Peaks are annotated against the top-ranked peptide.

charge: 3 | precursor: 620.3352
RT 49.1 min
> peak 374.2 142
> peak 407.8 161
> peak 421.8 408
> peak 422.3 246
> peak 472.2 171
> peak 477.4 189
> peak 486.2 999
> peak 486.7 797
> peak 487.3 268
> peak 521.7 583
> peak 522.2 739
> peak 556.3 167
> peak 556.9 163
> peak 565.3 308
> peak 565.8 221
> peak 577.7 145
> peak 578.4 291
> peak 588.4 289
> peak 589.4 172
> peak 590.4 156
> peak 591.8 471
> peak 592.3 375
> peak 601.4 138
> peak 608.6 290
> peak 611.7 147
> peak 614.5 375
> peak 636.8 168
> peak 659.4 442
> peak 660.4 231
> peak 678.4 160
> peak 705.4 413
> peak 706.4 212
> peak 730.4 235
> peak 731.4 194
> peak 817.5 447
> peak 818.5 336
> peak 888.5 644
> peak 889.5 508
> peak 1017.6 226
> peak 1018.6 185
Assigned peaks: 374.2 is y3 +AQR, 487.3 is y4 +I, 588.4 is y5 +T, 659.4 is y6 +A, 730.4 is y7 +A, 817.5 is y8 +S, 888.5 is y9 +A, 1017.6 is y10 +E, 577.7 is y11++ +H, 705.4 is b4, 421.8 is b5++ +H, 486.2 is b6++ +E, 522.2 is b7++ +A, 565.3 is b8++ +S, 636.8 is b10++ +AA, 556.3 is b8-H2O++, 591.8 is b9-H2O++, 614.5 is precursor-H2O+++, 660.4 is y6 isotope, 706.4 is b4 isotope, 1018.6 is y10 isotope
Best match: (tmtpro)-TLADHEASAATIAQR (99%)
Intensity explained: 59%; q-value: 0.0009; Order taken from the database: T1-D4, A13-R15

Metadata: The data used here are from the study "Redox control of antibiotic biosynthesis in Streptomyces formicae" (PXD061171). The analysed material came from Streptomyces formicae. Sample conditions: material: whole-cell biomass; medium: SFM agar; time: 5 days growth. The enzyme used for digestion was trypsin. Mass spectrometer Orbitrap Eclipse, fragmentation CID. Low-resolution MS/MS; allow 0.5 m/z on fragment masses.